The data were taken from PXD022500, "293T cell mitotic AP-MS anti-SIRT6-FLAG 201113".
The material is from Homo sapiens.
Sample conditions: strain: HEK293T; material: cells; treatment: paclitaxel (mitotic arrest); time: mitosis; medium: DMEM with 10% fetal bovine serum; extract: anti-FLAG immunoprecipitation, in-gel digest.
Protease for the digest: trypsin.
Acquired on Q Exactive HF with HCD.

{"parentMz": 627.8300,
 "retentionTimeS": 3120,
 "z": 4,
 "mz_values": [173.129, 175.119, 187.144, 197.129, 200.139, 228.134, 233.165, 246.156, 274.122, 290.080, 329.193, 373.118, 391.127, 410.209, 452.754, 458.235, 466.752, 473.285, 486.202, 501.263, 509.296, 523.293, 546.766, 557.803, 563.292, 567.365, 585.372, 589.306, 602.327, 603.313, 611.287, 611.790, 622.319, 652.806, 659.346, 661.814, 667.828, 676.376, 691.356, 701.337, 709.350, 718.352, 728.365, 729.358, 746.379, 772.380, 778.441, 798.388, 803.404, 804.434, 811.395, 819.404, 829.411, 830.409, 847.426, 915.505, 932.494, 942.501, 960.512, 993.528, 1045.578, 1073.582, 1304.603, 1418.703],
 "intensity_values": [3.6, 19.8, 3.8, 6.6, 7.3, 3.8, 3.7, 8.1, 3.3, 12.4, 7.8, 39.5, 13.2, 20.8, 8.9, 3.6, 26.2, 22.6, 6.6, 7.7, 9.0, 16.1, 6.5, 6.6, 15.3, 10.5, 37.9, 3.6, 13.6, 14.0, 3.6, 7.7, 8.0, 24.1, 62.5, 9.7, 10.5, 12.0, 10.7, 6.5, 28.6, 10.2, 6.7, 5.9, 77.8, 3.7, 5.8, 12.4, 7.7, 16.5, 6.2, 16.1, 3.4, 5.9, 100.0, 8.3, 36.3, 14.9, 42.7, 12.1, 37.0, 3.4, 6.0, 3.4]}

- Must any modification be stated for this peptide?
  Yes. Mods: carbamidomethylation on C10.

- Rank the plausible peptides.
  IPQSHIQQIC(cam)ETILTSGENLAR
Reliability: 99%

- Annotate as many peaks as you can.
  175.12: y1
200.14: NL-CO internal
228.13: NL internal
246.16: y2
274.12: IC(cam) internal
290.08: C(cam)E internal
373.12: C(cam)ET-H2O internal
391.13: C(cam)ET internal
458.24: b8-NH3 2+
466.75: b8 2+
473.29: y4
523.29: b9 2+
563.29: b5
602.33: y5
603.31: b10 2+
659.35: y6
667.83: b11 2+
676.38: b6
691.36: PQSHIQ internal
709.35: b12-H2O 2+
718.35: b12 2+
728.37: y7-H2O
729.36: y7-NH3
746.38: y7
804.43: b7
829.41: y8-H2O
830.41: y8-NH3
847.43: y8
932.49: b8
942.50: y9-H2O
960.51: y9
1045.58: b9
1073.58: y10

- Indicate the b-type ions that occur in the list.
  b5, b6, b7, b8, b9, b10, b11 and b12.